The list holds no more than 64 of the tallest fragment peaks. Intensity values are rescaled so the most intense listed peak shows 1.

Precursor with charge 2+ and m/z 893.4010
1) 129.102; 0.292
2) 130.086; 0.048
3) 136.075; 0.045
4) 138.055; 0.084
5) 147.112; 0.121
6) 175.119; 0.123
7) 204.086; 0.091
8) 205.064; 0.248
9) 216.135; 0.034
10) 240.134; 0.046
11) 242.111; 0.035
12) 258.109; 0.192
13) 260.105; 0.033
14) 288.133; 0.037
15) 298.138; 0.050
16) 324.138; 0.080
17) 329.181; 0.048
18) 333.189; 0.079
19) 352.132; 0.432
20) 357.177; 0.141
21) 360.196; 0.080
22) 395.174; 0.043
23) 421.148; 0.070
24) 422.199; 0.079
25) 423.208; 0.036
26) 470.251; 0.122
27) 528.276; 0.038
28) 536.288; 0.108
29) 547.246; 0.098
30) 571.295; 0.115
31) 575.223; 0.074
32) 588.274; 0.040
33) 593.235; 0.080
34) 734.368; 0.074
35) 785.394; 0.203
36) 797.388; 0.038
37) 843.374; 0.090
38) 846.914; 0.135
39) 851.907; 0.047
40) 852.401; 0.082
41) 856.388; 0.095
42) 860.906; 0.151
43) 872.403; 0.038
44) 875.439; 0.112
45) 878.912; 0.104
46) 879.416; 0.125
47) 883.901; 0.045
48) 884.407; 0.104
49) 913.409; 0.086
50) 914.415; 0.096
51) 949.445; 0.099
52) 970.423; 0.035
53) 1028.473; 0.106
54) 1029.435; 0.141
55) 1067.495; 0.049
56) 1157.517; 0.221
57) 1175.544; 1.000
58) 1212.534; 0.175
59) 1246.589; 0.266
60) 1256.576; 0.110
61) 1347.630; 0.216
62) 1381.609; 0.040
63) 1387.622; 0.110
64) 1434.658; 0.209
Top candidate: M[Oxidation]GFSTAPESQYTHWK
ID confidence: very strong
Close rivals: none
PTMs: oxidation on M1
Monoisotopic mass: 1784.7828 Da
Observed mass: 1784.787 Da
Order not fixed by the main ion series: M1-G2, P7-E8, S9-Q10
Peak labels: y1-H2O = 129.10; y1-NH3 = 130.09; immonium Y = 136.08; y1 = 147.11; b2 = 205.06; b3-CH4SO = 288.13; internal APE = 298.14; a3 = 324.14; y2 = 333.19; b3 = 352.13; internal STAP = 357.18; b4-H2O = 421.15; y3 = 470.25; b6-CH4SO = 547.25; y4 = 571.30; y9++ = 588.27; b6-H2O = 593.24; y5 = 734.37; y7 = 949.45; y9-H2O = 1157.52; y9 = 1175.54; y10 = 1246.59; y11 = 1347.63; y12 = 1434.66
Likely interfering peptide: LSAGAMVENEPNVDGQR (2+), giving y1 = 175.12; b4 = 329.18; y3 = 360.20; y9 = 1028.47; y11 = 1256.58; y12 = 1387.62

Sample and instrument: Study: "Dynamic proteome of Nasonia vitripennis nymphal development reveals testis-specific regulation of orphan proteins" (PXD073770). The sample originates from Nasonia vitripennis. Digestion was done with trypsin. The spectra were recorded on Q Exactive HF.